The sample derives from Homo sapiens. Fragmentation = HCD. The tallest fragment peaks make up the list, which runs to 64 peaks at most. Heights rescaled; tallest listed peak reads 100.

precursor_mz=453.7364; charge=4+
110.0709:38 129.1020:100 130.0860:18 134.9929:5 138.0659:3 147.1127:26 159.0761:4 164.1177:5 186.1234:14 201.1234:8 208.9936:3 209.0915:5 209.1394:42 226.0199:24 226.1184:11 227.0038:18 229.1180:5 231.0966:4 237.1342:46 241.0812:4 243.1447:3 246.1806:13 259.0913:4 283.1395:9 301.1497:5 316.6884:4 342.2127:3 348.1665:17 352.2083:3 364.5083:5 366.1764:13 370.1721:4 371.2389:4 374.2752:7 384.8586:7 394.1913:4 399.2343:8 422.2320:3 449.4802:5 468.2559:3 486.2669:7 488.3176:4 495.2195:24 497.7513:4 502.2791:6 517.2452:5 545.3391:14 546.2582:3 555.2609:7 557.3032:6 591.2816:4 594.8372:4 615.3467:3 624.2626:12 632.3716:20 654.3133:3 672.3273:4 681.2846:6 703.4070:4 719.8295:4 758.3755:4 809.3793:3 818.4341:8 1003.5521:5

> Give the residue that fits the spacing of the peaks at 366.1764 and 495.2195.
The match is glutamate (E): gap 129.0431, residue mass 129.0426.

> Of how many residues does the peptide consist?
17 amino acid residues.

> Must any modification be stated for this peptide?
No, none to report.

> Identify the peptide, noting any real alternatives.
HVEEEGKGKDASGNKVK
Confidence: 0.99

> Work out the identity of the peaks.
129.10 y1-H2O; 237.13 b2; 209.14 a2; 110.07 imm H; 147.11 y1; 495.22 b4; 632.37 y6; 130.09 y1-NH3; 348.17 b3-H2O; 186.12 internal GK; 545.34 y5; 366.18 b3; 246.18 y2; 624.26 b5; 818.43 y8; 201.12 internal VE-CO; 399.23 internal GNKV; 555.26 b10 2+; 374.28 y3; 681.28 b6; 502.28 y10 2+; 449.48 p-NH3 4+; 229.12 internal VE; 1003.55 y10; 301.15 internal GKD; 316.69 y6 2+; 259.09 internal EE; 231.10 internal EE-CO; 703.41 y7; 488.32 y4; 594.84 y12 2+; 159.08 internal AS; 394.19 b11 3+; 371.24 internal GKGK; 497.75 b9 2+; 241.08 internal EE-H2O; 719.83 b14 2+; 809.38 b7; 243.14 internal NK; 352.21 y7 2+; 615.35 y6-NH3; 546.26 b10-H2O 2+; 342.21 internal NKV